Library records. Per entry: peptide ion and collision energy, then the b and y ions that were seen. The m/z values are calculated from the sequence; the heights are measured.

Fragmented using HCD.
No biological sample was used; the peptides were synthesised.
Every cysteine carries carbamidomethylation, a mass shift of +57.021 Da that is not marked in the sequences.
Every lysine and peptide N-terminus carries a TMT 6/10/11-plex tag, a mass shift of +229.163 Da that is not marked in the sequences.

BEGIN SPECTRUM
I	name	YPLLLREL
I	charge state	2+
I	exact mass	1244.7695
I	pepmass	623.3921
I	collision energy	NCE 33
#mass/charge, Abundance %, assignment
132.102, 2, y1
261.145, 2, y2
393.234, 86, b1
417.246, 3, y3
427.279, 3, y7^2
490.286, 1, b2
493.323, 40, b6^2
530.330, 4, y4
557.845, 23, b7^2
603.370, 18, b3
643.414, 3, y5
716.454, 36, b4
756.498, 3, y6
829.539, 14, b5
853.551, 100, y7
END SPECTRUM

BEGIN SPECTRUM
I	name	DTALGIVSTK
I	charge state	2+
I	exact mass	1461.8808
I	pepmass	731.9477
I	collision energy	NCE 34
#mass/charge, Abundance %, assignment
345.197, 78, b1
376.276, 60, y1
446.245, 51, b2
477.323, 39, y2
517.282, 92, b3
564.355, 96, y3
630.366, 78, b4
663.424, 76, y4
687.387, 100, b5
776.508, 21, y5
800.472, 77, b6
833.529, 92, y6
899.540, 51, b7
946.613, 34, y7
986.572, 16, b8
1017.651, 20, y8
1087.620, 7, b9
1118.698, 26, y9
END SPECTRUM

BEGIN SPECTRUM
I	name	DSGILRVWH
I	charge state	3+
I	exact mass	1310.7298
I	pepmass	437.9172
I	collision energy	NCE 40
#mass/charge, Abundance %, assignment
156.077, 100, y1
342.156, 10, y2
345.197, 20, b1
355.708, 1, y5^2
432.229, 17, b2
436.264, 83, b6^2
441.224, 3, y3
484.277, 2, y8^2
485.798, 17, b7^2
489.251, 62, b3
578.837, 7, b8^2
597.326, 4, y4
602.335, 29, b4
710.410, 8, y5
715.419, 10, b5
880.515, 2, y7
967.547, 2, y8
END SPECTRUM

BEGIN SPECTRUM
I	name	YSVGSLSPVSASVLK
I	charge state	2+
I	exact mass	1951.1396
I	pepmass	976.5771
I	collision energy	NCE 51
#mass/charge, Abundance %, assignment
376.276, 39, y1
393.234, 100, b1
480.266, 100, b2
489.360, 18, y2
579.334, 31, b3
588.428, 4, y3
636.355, 57, b4
675.460, 4, y4
723.387, 52, b5
746.497, 1, y5
833.529, 2, y6
836.472, 10, b6
923.504, 9, b7
END SPECTRUM

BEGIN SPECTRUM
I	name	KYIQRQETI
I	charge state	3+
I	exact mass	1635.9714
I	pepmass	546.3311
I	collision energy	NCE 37
#mass/charge, Abundance %, assignment
132.102, 38, y1
233.150, 45, y2
294.218, 52, b1^2
375.749, 60, b2^2
432.291, 94, b3^2
496.321, 100, b4^2
574.371, 65, b5^2
587.428, 7, b1
638.401, 4, b6^2
646.352, 12, y5
702.922, 21, b7^2
750.491, 4, b2
753.446, 8, b8^2
774.410, 28, y6
863.576, 5, b3
887.495, 21, y7
1050.558, 27, y8
END SPECTRUM

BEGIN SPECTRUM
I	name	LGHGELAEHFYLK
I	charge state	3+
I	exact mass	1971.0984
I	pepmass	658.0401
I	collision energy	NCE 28
#mass/charge, Abundance %, assignment
343.254, 12, b1
362.203, 12, b5^2
376.276, 50, y1
418.745, 12, b6^2
454.264, 25, b7^2
468.779, 38, y5^2
489.360, 50, y2
518.785, 38, b8^2
587.314, 88, b9^2
652.423, 100, y3
660.849, 62, b10^2
742.380, 25, b11^2
799.492, 62, y4
907.520, 25, b7
1036.562, 50, b8
END SPECTRUM

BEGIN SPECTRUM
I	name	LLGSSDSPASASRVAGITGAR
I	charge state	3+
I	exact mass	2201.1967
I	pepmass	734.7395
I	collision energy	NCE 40
#mass/charge, Abundance %, assignment
175.119, 62, y1
246.156, 15, y2
303.178, 7, y3
343.254, 49, b1
404.225, 7, y4
456.338, 21, b2
513.360, 14, b3
517.309, 2, y5
529.807, 5, y11^2
573.323, 3, y12^2
574.331, 18, y6
600.392, 12, b4
645.368, 23, y7
657.368, 13, y14^2
687.424, 6, b5
700.884, 100, y15^2
729.891, 6, b13^2
744.436, 25, y8
801.913, 4, y17^2
802.451, 61, b6
814.944, 2, b15^2
843.455, 14, b16^2
845.429, 6, y18^2
873.940, 19, y19^2
889.483, 34, b7
899.997, 5, b17^2
930.482, 41, y20^2
950.521, 5, b18^2
979.031, 8, b19^2
1014.550, 17, b20^2
1057.573, 5, b9
1144.605, 3, b10
END SPECTRUM

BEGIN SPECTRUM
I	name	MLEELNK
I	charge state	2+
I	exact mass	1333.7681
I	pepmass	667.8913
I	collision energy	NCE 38
#mass/charge, Abundance %, assignment
361.211, 100, b1
376.276, 48, y1
474.295, 41, b2
490.319, 48, y2
603.337, 43, b3
732.380, 61, b4
845.464, 30, b5
861.488, 31, y5
959.507, 17, b6
974.572, 36, y6
END SPECTRUM

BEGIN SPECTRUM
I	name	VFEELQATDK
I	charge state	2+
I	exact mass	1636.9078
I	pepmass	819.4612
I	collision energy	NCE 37
#mass/charge, Abundance %, assignment
329.239, 66, b1
376.276, 100, y1
476.307, 28, b2
491.303, 18, y2
592.350, 27, y3
605.350, 41, b3
663.387, 38, y4
734.392, 68, b4
791.446, 20, y5
847.476, 32, b5
904.530, 19, y6
975.535, 34, b6
1033.573, 12, y7
1046.572, 15, b7
1147.620, 5, b8
1162.615, 9, y8
1262.647, 15, b9
1309.684, 21, y9
END SPECTRUM